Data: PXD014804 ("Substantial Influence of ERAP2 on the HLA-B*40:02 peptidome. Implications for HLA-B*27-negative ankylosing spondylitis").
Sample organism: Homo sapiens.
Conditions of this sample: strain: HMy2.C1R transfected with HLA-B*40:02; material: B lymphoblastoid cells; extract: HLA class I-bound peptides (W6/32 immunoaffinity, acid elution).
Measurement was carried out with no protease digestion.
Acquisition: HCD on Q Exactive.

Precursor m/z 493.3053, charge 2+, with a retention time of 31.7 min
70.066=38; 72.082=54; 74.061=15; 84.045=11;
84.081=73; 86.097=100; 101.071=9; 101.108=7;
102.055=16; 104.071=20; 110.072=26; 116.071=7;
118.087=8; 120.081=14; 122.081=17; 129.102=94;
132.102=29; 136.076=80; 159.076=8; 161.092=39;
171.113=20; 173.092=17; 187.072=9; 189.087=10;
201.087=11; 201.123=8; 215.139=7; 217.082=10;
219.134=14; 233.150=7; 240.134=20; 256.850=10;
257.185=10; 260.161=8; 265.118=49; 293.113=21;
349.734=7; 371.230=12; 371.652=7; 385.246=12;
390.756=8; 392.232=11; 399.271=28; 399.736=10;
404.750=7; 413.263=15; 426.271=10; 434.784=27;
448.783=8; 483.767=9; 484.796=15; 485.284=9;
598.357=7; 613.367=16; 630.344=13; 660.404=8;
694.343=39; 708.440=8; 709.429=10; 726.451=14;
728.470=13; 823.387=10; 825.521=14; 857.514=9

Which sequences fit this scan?
1. KEINKIVAA, probability 99%

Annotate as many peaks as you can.
72.082: V immonium, 84.045: E-H2O immonium, 84.081: K-NH3 immonium, 86.097: L/I immonium, 101.108: a1, 102.055: E immonium, 161.092: y2, 240.134: b2-H2O, 260.161: y3, 371.230: b3, 404.750: b7-NH3 2+, 413.263: b7 2+, 448.783: b8 2+, 484.796: precursor-NH3 2+, 598.357: y6-NH3, 613.367: b5, 708.440: b6-H2O, 709.429: b6-NH3, 726.451: b6, 728.470: y7, 825.521: b7, 857.514: y8

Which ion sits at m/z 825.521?
m/z 825.521: b7, the first 7 residues (KEINKIV), charge 1+.

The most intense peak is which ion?
m/z 86.097 is due to L/I immonium, that is, the immonium ion of leucine or isoleucine.